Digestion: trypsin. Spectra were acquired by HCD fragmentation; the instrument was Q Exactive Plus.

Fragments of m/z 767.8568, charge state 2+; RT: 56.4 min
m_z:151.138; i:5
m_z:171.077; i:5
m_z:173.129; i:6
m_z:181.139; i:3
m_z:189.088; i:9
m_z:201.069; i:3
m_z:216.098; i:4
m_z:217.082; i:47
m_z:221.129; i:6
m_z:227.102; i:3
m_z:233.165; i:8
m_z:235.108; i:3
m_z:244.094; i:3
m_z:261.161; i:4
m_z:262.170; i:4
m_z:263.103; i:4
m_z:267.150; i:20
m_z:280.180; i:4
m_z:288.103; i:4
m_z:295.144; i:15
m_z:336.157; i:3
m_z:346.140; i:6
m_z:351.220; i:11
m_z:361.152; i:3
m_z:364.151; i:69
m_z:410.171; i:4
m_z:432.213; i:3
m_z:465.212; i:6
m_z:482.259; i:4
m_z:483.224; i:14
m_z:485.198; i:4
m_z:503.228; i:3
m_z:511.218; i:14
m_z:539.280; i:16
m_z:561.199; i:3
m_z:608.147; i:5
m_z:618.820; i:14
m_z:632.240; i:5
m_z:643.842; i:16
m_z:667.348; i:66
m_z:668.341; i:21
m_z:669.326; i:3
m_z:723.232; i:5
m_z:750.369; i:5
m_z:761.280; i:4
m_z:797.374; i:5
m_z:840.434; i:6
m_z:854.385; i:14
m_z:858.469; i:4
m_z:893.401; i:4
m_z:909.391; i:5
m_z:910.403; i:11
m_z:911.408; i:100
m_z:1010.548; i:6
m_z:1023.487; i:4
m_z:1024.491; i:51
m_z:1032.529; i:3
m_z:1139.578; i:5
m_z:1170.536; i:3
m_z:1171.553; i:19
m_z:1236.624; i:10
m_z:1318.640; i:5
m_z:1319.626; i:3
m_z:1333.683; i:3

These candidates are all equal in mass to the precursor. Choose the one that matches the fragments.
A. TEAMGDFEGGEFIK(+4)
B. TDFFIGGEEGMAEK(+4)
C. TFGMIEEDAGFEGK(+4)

B (TDFFIGGEEGMAEK(+4)). In terms of matched b and y ions, the counts are 1 for A, 14 for B and 1 for C.

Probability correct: 99%
Assigned peaks: 151.138 y1; 280.180 y2; 351.220 y3; 482.259 y4; 539.280 y5; 797.374 y7; 854.385 y8; 911.408 y9; 1024.491 y10; 1171.553 y11; 1318.640 y12; 217.082 b2; 364.151 b3; 511.218 b4; 262.170 y2-18; 893.401 y9-18; 346.140 b3-18; 189.088 a2; 336.157 a3; 483.224 a4; 233.165 internal FI-28; 235.108 internal DF-28; 244.094 internal GGE; 261.161 internal FI; 263.103 internal DF; 267.150 internal FF-28; 295.144 internal FF; 410.171 internal DFF